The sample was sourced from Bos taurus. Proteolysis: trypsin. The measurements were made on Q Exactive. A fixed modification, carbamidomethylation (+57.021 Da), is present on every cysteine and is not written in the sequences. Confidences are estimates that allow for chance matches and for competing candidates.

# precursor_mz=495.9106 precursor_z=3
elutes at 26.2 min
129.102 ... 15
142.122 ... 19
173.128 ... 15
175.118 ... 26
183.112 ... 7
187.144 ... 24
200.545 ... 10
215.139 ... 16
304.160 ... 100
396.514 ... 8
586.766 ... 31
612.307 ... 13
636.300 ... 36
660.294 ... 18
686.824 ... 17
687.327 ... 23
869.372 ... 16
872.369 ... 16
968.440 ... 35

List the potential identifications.
  LTVGSRPDGSPDER	near certain, 99%

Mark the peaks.
y(1) 175.118
a(2) 187.144
b(2) 215.139
y(2) 304.160
y(11)^2 586.766
y(12)^2 636.300
y(6) 660.294
y(13)^2 686.824
y(13)^2 13C 687.327
y(8) 872.369

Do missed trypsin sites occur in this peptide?
No missed cleavages.

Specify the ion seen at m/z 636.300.
m/z 636.300 is y(12)^2: the last 12 residues (VGSRPDGSPDER), charge 2+.